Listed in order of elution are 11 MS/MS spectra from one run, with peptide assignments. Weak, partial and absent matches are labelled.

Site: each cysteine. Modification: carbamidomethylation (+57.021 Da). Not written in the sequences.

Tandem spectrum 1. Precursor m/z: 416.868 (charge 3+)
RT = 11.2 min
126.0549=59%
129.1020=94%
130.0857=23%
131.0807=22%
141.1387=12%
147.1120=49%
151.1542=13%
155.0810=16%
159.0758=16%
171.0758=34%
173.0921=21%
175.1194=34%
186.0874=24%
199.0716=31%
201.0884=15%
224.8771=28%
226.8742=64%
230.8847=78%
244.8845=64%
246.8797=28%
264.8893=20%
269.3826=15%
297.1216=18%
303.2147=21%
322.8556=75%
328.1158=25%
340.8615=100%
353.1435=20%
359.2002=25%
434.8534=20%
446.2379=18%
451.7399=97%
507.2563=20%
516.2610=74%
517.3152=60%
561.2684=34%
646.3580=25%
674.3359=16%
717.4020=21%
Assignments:
y1 +K 147.1120
y2 +R 303.2147
y4 +VD 517.3152
y5 +E 646.3580
y6 +A 717.4020
y6(2+) 359.2002
y8(2+) +AN 451.7399
y9(2+) +E 516.2610
y1-H2O 129.1020
y1-NH3 130.0857
y9-H2O(2+) 507.2563
b2-H2O 199.0716
b3-H2O 328.1158
Best hit: ESEANAEVDRK with an M+1 precursor [confident]
Formula: C49H82N16O22
Calculated monoisotopic mass: 1246.5790 Da
Bonds covered: 7 of 10

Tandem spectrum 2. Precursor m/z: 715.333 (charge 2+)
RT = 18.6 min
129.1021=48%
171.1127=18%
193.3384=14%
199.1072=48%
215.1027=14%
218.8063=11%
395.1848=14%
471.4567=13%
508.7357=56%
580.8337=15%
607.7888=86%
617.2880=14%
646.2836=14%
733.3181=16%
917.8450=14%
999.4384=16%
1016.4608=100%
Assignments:
y6 733.3181
y9 +PSV 1016.4608
y9(2+) 508.7357
y11(2+) +PT 607.7888
b2 +VD 215.1027
y1-H2O 129.1021
y9-NH3 999.4384
b4-H2O 395.1848
int PT-CO 171.1127
int PT 199.1072
Best hit: VDPTPSVEDNNNK with an M+1 precursor [leaning]

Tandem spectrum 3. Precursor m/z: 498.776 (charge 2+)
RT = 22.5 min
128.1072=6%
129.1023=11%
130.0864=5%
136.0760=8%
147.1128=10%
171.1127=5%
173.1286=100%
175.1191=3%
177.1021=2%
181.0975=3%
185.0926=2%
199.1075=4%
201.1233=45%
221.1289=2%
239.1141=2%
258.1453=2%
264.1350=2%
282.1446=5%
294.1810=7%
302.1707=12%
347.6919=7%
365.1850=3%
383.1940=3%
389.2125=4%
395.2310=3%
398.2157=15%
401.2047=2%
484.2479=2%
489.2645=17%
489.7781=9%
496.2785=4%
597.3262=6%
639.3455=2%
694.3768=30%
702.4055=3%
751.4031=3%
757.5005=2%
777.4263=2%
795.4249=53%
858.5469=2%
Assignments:
y1 +K 147.1128
y2 +F 294.1810
y3 +T 395.2310
y4 +T 496.2785
y5 +T 597.3262
y6 +P 694.3768
y6(2+) 347.6919
y7 +T 795.4249
y7(2+) 398.2157
b2 +TV 201.1233
b3 +T 302.1707
y1-H2O 129.1023
y1-NH3 130.0864
y7-H2O(2+) 389.2125
a2 173.1286
precursor-H2O(2+) 489.2645
int TP-CO 171.1127
int TP-H2O 181.0975
int TP 199.1075
int TPTT 401.2047
Best hit: TVTPTTTFK with an M+1 precursor [confident]
Formula: C45H74N10O15
Calculated monoisotopic mass: 994.5335 Da
Bonds covered: 7 of 8

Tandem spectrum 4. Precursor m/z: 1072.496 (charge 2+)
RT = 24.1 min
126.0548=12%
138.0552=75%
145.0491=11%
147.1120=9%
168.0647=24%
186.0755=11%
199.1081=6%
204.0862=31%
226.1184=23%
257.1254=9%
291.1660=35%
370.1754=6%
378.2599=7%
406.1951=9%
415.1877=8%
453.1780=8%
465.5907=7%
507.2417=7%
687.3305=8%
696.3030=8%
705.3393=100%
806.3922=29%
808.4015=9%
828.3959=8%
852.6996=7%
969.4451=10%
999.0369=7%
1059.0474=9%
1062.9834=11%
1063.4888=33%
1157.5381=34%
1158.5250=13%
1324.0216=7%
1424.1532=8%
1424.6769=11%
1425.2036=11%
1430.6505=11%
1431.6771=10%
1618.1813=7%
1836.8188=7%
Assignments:
y1 +K 147.1120
y3 +SG 291.1660
y4 +D 406.1951
y5 +T 507.2417
y7 +PT 705.3393
y8 +T 806.3922
y9 +Y 969.4451
y11 +ST 1157.5381
y14 +SSV 1430.6505
y16(2+) +PQ 828.3959
b3 +QGA 257.1254
y7-H2O 687.3305
b8-NH3 696.3030
precursor-H2O(2+) 1062.9834
precursor-NH3(2+) 1063.4888
int TP 199.1081
int PQ 226.1184
int SGPQ 370.1754
Best hit: QGASSGPQSSVSTYTPTTDSGK with an M+1 precursor [confident]
Formula: C87H139N25O38
Calculated monoisotopic mass: 2141.9713 Da
Bonds covered: 11 of 21

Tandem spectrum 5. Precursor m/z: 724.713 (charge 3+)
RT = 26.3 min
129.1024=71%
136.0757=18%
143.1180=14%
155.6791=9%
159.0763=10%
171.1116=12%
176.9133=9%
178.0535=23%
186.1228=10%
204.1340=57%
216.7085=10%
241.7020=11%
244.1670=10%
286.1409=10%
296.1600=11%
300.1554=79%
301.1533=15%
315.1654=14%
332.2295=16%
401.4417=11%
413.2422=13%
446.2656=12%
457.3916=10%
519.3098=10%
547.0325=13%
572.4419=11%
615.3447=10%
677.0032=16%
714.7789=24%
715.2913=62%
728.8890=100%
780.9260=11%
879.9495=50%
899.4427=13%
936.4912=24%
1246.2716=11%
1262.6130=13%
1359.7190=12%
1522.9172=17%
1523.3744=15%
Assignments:
y2 +GK 204.1340
y3 +K 332.2295
y14 1359.7190
y15(2+) +P 728.8890
y18(2+) +NST 879.9495
y19(2+) +I 936.4912
b3 +ADI 300.1554
b4 +I 413.2422
y1-H2O 129.1024
y2-H2O 186.1228
a2 159.0763
int VA-CO 143.1180
int VA 171.1116
int STP 286.1409
int TPP 296.1600
int DKG 301.1533
int INS 315.1654
Best hit: ADIINSTPPTTATSPSVADKGK with an M+1 precursor [fairly confident]
Formula: C92H155N25O35
Calculated monoisotopic mass: 2170.1117 Da
Bonds covered: 6 of 21

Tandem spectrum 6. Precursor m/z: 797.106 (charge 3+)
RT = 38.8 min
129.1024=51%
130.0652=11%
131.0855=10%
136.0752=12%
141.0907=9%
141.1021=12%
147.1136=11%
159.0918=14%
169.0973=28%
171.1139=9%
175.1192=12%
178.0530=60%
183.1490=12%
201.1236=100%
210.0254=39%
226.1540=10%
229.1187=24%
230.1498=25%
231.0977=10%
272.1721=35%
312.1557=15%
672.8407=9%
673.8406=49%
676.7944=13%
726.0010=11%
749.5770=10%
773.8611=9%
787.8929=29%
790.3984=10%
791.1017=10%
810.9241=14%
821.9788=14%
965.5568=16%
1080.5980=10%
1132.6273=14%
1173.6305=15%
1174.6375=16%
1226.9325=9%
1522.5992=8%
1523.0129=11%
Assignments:
y1 +K 147.1136
y10 1132.6273
y15(2+) 821.9788
y18(2+) +SSI 965.5568
y20(2+) +TE 1080.5980
b2 +DL 229.1187
y1-H2O 129.1024
b3-H2O 312.1557
a2 201.1236
precursor-NH3(3+) 791.1017
Best hit: DLTESSITKPALPKENLSAFVK with an M+1 precursor [tentative]

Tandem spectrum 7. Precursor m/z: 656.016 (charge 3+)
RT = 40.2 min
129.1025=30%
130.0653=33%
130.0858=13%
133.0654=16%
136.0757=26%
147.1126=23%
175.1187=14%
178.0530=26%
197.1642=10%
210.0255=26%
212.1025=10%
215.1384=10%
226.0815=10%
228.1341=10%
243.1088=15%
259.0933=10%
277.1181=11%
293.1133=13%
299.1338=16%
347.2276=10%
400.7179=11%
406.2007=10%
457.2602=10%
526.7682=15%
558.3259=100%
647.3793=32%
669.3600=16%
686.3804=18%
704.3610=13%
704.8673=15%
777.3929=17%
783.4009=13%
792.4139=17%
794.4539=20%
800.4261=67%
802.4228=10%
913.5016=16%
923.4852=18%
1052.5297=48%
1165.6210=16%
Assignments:
y1 +K 147.1126
y3 +SI 347.2276
y5 +PN 558.3259
y6 +Q 686.3804
y7 +N 800.4261
y7(2+) 400.7179
y8 +I 913.5016
y8(2+) 457.2602
b5 647.3793
b6 +F 794.4539
b7 +E 923.4852
b8 +E 1052.5297
b8(2+) 526.7682
b9 +I 1165.6210
b11(2+) +NQ 704.3610
y1-H2O 129.1025
y1-NH3 130.0858
y6-NH3 669.3600
y7-NH3 783.4009
int PN 212.1025
int IN 228.1341
int NQ 243.1088
int EE 259.0933
int FE 277.1181
int YE 293.1133
int PNS 299.1338
Imm-Y 136.0757
b11(2+) M+1 704.8673
Best hit: KIYELFEEINQPNSIK with an M+1 precursor [confident]
Formula: C90H141N21O28
Calculated monoisotopic mass: 1964.0255 Da
Bonds covered: 9 of 15

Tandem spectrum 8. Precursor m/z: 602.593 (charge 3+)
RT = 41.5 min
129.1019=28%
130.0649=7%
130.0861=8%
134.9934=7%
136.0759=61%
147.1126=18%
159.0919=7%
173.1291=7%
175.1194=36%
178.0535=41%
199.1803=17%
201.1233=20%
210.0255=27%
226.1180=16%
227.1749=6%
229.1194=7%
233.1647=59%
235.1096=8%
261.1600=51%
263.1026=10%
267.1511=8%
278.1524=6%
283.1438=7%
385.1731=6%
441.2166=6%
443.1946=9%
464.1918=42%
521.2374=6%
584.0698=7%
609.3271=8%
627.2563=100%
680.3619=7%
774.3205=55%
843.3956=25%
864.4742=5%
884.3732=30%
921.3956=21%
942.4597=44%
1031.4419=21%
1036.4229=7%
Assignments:
y1 +R 175.1194
y3 +CE 464.1918
y4 +Y 627.2563
y5 +F 774.3205
y6 +F 921.3956
y7 +D 1036.4229
b4 521.2374
b6(2+) +TF 385.1731
b7 +D 884.3732
b8 +F 1031.4419
b2-NH3 226.1180
int FD-CO 235.1096
int FD 263.1026
Imm-Y 136.0759
Best hit: NKDYTFDFFYCER with an M+1 precursor [confident]
Formula: C83H109N19O25S
Calculated monoisotopic mass: 1803.7563 Da
Bonds covered: 7 of 12

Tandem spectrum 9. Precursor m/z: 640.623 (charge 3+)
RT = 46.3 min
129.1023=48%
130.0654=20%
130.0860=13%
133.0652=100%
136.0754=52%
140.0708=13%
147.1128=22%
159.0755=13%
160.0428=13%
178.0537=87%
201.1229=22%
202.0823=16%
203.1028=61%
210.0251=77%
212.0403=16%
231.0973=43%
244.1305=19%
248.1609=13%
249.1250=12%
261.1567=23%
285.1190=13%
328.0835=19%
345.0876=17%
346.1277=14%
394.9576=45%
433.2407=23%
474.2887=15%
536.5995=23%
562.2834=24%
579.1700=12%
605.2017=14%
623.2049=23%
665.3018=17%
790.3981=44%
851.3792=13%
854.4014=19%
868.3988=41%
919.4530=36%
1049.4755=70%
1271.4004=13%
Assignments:
y1 +K 147.1128
y2 +N 261.1567
y4 +TA 433.2407
y5 +E 562.2834
y7 +DL 790.3981
b2 +SN 202.0823
y1-H2O 129.1023
y1-NH3 130.0860
y2-NH3 244.1305
b3-H2O 285.1190
Best hit: SNTFGFVDMEDLETANK with an M+2 precursor [confident]
Formula: C82H124N20O31S
Calculated monoisotopic mass: 1916.8462 Da
Bonds covered: 6 of 16

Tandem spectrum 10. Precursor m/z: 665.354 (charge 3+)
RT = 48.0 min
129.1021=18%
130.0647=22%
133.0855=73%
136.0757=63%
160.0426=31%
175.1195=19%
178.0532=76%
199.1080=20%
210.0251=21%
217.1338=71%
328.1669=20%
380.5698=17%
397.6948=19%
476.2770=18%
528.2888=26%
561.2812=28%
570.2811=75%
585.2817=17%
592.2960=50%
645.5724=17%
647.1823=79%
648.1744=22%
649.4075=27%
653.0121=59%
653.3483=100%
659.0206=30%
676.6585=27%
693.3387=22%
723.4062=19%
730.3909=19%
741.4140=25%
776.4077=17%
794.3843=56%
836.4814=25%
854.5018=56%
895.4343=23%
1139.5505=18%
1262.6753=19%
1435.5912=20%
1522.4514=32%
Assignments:
y1 +R 175.1195
y5 592.2960
y6 +T 693.3387
y7 +T 794.3843
y7(2+) 397.6948
y8 +T 895.4343
y10 +PF 1139.5505
y10(2+) 570.2811
b2 +TP 199.1080
b7 741.4140
b8 +L 854.5018
y5-CH4SO 528.2888
y7-CH4SO 730.3909
y10-H2O(2+) 561.2812
b7-H2O 723.4062
b8-H2O 836.4814
precursor-H2O(3+) 659.0206
Best hit: TPTLNTLLPFTTTNVM(ox)GR with an M+1 precursor [fairly confident]
Formula: C87H145N23O28S
Calculated monoisotopic mass: 1992.0350 Da
Bonds covered: 8 of 17

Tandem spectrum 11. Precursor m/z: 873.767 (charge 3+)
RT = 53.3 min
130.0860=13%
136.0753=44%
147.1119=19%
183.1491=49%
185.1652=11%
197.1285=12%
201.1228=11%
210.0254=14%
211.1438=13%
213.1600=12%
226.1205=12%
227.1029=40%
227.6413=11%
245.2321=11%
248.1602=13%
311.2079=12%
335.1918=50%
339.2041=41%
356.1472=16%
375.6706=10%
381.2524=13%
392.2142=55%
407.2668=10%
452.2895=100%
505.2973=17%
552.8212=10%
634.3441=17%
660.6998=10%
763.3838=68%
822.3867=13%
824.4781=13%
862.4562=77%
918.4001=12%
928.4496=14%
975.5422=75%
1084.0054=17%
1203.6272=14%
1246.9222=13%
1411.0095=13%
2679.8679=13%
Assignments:
y1 +K 147.1119
y2 +T 248.1602
y3 +S 335.1918
y4 +G 392.2142
y5 +I 505.2973
y6 +E 634.3441
y7 +E 763.3838
y8 +V 862.4562
y9 +L 975.5422
y11 +EV 1203.6272
y19(2+) 1084.0054
b4 339.2041
b5 +I 452.2895
y1-NH3 130.0860
a4 311.2079
int PI-CO 183.1491
int VL-CO 185.1652
int PI 211.1438
int VL 213.1600
int GAP 226.1205
int PE 227.1029
int PEE 356.1472
Imm-Y 136.0753
Best hit: LGAPIPEELGYCDEVLVEEIGSTK with an M+1 precursor [confident]
Formula: C115H184N26O41S
Calculated monoisotopic mass: 2617.2833 Da
Bonds covered: 12 of 23

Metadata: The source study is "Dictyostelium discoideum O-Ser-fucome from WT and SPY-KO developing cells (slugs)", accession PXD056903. Sample source (organism): Dictyostelium discoideum. Sample details: strain: AX3; genotype: wild type; treatment: immunoprecipitation with anti-O-Ser-fucose antibody; extract: anti-FOS immunoprecipitate. Proteins were subjected to digestion with trypsin. Fragmentation: HCD; instrument: Q Exactive Plus.